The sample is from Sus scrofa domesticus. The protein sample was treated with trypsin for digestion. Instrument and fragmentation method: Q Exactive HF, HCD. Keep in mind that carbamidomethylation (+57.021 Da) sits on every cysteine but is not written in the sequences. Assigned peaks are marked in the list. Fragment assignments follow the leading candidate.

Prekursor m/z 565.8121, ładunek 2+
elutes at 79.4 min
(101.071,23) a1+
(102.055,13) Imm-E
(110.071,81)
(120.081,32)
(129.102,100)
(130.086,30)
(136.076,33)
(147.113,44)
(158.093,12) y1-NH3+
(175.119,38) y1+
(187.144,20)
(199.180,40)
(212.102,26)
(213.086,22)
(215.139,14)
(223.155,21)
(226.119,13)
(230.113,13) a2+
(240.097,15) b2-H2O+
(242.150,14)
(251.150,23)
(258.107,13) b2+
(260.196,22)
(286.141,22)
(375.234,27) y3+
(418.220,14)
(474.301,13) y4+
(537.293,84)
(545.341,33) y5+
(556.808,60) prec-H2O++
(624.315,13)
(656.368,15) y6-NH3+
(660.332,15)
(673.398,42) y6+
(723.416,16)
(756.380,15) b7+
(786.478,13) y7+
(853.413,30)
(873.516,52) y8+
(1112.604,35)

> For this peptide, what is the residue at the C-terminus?
Arginine (R).

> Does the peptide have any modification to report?
No, there is none to report.

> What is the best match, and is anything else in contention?
QESLQAVLSR 0.99